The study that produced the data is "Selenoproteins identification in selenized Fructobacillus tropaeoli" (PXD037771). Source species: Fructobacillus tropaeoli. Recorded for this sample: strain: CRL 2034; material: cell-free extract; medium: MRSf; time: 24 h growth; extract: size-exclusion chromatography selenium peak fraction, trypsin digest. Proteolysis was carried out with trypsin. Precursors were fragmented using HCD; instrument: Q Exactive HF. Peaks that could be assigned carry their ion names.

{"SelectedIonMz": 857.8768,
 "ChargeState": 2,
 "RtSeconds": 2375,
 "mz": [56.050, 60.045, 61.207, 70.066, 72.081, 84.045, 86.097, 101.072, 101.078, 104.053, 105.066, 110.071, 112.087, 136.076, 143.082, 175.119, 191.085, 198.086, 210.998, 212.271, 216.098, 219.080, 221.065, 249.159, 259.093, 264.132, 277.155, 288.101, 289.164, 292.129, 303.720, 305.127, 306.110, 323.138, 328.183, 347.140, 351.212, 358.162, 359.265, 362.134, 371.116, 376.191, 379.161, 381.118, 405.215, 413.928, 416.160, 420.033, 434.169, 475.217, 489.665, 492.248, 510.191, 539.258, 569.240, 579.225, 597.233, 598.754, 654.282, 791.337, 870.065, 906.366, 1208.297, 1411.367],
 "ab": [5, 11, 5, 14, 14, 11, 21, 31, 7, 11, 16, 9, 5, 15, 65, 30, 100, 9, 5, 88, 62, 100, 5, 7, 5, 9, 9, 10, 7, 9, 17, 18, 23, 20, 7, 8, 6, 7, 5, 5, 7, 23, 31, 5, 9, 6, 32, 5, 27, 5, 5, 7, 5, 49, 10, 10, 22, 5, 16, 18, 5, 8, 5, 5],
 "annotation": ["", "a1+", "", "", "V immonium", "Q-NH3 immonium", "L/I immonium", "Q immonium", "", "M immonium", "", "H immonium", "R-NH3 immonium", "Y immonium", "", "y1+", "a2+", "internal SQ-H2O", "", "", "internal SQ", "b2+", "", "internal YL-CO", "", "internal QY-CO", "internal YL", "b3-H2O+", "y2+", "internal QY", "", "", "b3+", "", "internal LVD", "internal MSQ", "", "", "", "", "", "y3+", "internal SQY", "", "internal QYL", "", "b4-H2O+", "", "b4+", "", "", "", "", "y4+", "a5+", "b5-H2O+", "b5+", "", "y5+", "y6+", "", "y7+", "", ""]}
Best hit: SMSQYLVDHDYSNR (0.99)
Modifications: none | Formula: C72H107N21O26S | Theoretical neutral mass: 1713.7417 Da | Precursor mass error: -1.5 ppm | Bonds covered: 11 of 13 | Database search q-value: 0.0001 | Residues whose order the peaks leave open: S1-M2, L6-V7